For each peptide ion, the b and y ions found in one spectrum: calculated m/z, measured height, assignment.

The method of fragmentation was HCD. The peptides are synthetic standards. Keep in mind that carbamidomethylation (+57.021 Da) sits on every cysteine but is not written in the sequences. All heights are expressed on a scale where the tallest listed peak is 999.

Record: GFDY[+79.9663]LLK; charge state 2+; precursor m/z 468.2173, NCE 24
147.113 / 100 = y1+
205.097 / 180 = b2+
260.197 / 60 = y2+
320.124 / 40 = b3+
373.281 / 30 = y3+
439.707 / 180 = y6++
563.154 / 40 = b4+
616.311 / 140 = y4+
676.238 / 40 = b5+
731.338 / 999 = y5+
789.322 / 20 = b6+

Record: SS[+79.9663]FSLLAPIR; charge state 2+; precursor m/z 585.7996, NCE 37
175.119 / 210 = y1+
255.038 / 30 = b2+
288.203 / 20 = y2+
385.256 / 410 = y3+
456.293 / 839 = y4+
569.377 / 999 = y5+
682.461 / 490 = y6+
769.493 / 819 = y7+
916.561 / 80 = y8+

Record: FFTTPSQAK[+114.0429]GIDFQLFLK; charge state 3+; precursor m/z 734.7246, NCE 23
147.113 / 20 = y1+
260.197 / 20 = y2+
295.144 / 290 = b2+
396.192 / 80 = b3+
407.265 / 20 = y3+
497.239 / 40 = b4+
520.349 / 20 = y4+
561.783 / 20 = b9++
590.293 / 20 = b10++
646.835 / 10 = b11++
648.408 / 10 = y5+
661.877 / 50 = y10++
697.396 / 50 = y11++
704.349 / 20 = b12++
795.476 / 40 = y6+
804.941 / 20 = y13++
809.383 / 10 = b7+
853.467 / 719 = y14++
880.420 / 20 = b8+
898.454 / 10 = b15++
903.991 / 250 = y15++
910.503 / 130 = y7+
954.515 / 999 = y16++
1023.587 / 20 = y8+
1028.049 / 70 = y17++
1028.531 / 80 = b17++
1080.609 / 100 = y9+
1179.579 / 10 = b10+
1322.747 / 10 = y10+
1393.784 / 10 = y11+

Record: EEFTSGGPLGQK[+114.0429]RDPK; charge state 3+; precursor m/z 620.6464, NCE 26
147.113 / 30 = y1+
244.166 / 839 = y2+
259.092 / 230 = b2+
406.161 / 50 = b3+
471.759 / 20 = y7++
507.209 / 20 = b4+
576.828 / 60 = y9++
605.339 / 110 = y10++
633.849 / 569 = y11++
677.365 / 999 = y12++
727.889 / 699 = y13++
801.423 / 709 = y14++
808.887 / 110 = b14++
857.413 / 10 = b15++
865.945 / 40 = y15++
942.512 / 30 = y7+

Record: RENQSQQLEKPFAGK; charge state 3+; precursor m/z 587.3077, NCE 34
147.113 / 160 = y1+
204.134 / 250 = y2+
260.150 / 20 = y5++
264.630 / 100 = b4++
275.171 / 250 = y3+
286.151 / 60 = b2+
308.146 / 150 = b5++
324.197 / 40 = y6++
372.175 / 80 = b6++
388.719 / 20 = y7++
400.194 / 190 = b3+
422.240 / 100 = y4+
436.204 / 110 = b7++
445.261 / 70 = y8++
492.746 / 30 = b8++
509.290 / 20 = y9++
519.293 / 999 = y5+
528.253 / 549 = b4+
615.284 / 440 = b5+
616.835 / 10 = y11++
621.315 / 10 = b10++
647.388 / 270 = y6+
669.842 / 30 = b11++
743.343 / 500 = b6+
776.430 / 350 = y7+
778.894 / 20 = b13++
807.405 / 20 = b14++
871.402 / 370 = b7+
889.514 / 290 = y8+
984.486 / 100 = b8+
1017.573 / 90 = y9+
1113.528 / 200 = b9+
1241.623 / 40 = b10+

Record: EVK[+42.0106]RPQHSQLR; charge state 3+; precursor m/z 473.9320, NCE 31
175.119 / 120 = y1+
229.118 / 30 = b2+
288.203 / 40 = y2+
320.680 / 130 = y5++
399.224 / 10 = b3+
416.262 / 110 = y3+
433.236 / 140 = y7++
459.251 / 20 = b7++
502.767 / 180 = b8++
503.294 / 659 = y4+
511.286 / 380 = y8++
555.325 / 10 = b4+
596.339 / 999 = y9++
623.339 / 40 = b10++
640.353 / 260 = y5+
645.873 / 190 = y10++
652.378 / 10 = b5+
768.411 / 40 = y6+
780.436 / 30 = b6+
865.464 / 90 = y7+

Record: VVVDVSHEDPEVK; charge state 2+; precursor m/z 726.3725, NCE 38
147.113 / 420 = y1+
199.144 / 939 = b2+
246.181 / 559 = y2+
298.213 / 60 = b3+
375.224 / 50 = y3+
413.239 / 250 = b4+
427.206 / 50 = y7++
470.722 / 40 = y8++
472.277 / 999 = y4+
512.308 / 20 = b5+
520.256 / 70 = y9++
577.770 / 30 = y10++
587.304 / 120 = y5+
599.340 / 20 = b6+
627.304 / 30 = y11++
716.346 / 100 = y6+
736.399 / 20 = b7+
853.405 / 120 = y7+
865.441 / 60 = b8+
940.437 / 170 = y8+
980.468 / 170 = b9+
1039.505 / 50 = y9+
1077.521 / 10 = b10+
1154.532 / 100 = y10+
1206.564 / 40 = b11+
1253.601 / 80 = y11+

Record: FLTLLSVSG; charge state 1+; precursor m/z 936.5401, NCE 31
163.071 / 64 = y2+
261.160 / 510 = b2+
262.140 / 42 = y3+
349.172 / 21 = y4+
362.207 / 999 = b3+
462.256 / 42 = y5+
475.292 / 510 = b4+
575.340 / 21 = y6+
588.376 / 159 = b5+
675.408 / 96 = b6+
774.476 / 21 = b7+
861.508 / 11 = b8+

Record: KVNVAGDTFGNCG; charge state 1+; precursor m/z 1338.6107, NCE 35
228.171 / 50 = b2+
236.070 / 330 = y2+
342.214 / 250 = b3+
350.113 / 170 = y3+
407.134 / 230 = y4+
441.282 / 340 = b4+
512.319 / 649 = b5+
554.203 / 260 = y5+
569.341 / 280 = b6+
655.250 / 150 = y6+
684.367 / 999 = b7+
785.415 / 310 = b8+
827.299 / 100 = y8+
898.336 / 150 = y9+
932.484 / 360 = b9+
989.505 / 170 = b10+
1103.548 / 270 = b11+
1263.579 / 100 = b12+

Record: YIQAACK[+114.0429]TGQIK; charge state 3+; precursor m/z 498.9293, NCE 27
147.113 / 350 = y1+
260.197 / 280 = y2+
277.155 / 559 = b2+
388.255 / 80 = y3+
394.735 / 100 = y6++
405.213 / 210 = b3+
445.277 / 609 = y4+
474.750 / 500 = y7++
476.250 / 100 = b4+
510.269 / 410 = y8++
545.787 / 559 = y9++
546.325 / 879 = y5+
609.817 / 999 = y10++
666.359 / 420 = y11++
788.462 / 460 = y6+
948.493 / 310 = y7+
1019.530 / 420 = y8+
1090.567 / 280 = y9+

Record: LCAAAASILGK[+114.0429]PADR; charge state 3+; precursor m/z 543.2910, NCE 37
175.119 / 340 = y1+
229.622 / 40 = y4++
274.122 / 180 = b2+
290.146 / 30 = y2+
345.159 / 110 = b3+
350.690 / 30 = y5++
361.183 / 40 = y3+
379.201 / 20 = y6++
416.196 / 50 = b4+
435.743 / 40 = y7++
458.236 / 939 = y4+
487.233 / 50 = b5+
558.270 / 50 = b6+
571.320 / 10 = y10++
645.302 / 30 = b7+
700.374 / 150 = y5+
757.395 / 999 = y6+
758.387 / 370 = b8+
870.479 / 629 = y7+
871.471 / 250 = b9+
983.563 / 110 = y8+
1070.595 / 170 = y9+
1141.632 / 70 = y10+
1212.670 / 30 = y11+
1283.707 / 10 = y12+

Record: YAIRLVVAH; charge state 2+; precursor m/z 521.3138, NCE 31
156.077 / 999 = y1+
227.114 / 310 = y2+
235.108 / 40 = b2+
326.182 / 70 = y3+
358.726 / 20 = b6++
404.264 / 20 = y7++
408.261 / 20 = b7++
425.251 / 10 = y4+
439.782 / 20 = y8++
504.293 / 40 = b4+
538.335 / 10 = y5+
617.377 / 20 = b5+
694.436 / 10 = y6+
716.445 / 120 = b6+
807.520 / 30 = y7+
815.514 / 300 = b7+
886.551 / 709 = b8+

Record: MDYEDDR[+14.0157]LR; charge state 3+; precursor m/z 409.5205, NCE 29
175.119 / 110 = y1+
229.664 / 250 = y3++
247.075 / 60 = b2+
287.177 / 410 = y4++
288.203 / 30 = y2+
344.690 / 150 = y5++
409.212 / 190 = y6++
458.320 / 10 = y3+
490.743 / 869 = y7++
548.257 / 999 = y8++

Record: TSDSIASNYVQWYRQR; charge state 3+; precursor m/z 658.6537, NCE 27
175.119 / 20 = y1+
189.087 / 120 = b2+
304.114 / 50 = b3+
391.146 / 70 = b4+
504.230 / 20 = b5+
599.809 / 20 = y8++
656.831 / 50 = y9++
700.347 / 300 = y10++
735.865 / 999 = y11++
792.408 / 240 = y12++
835.924 / 390 = y13++
893.437 / 679 = y14++
936.953 / 160 = y15++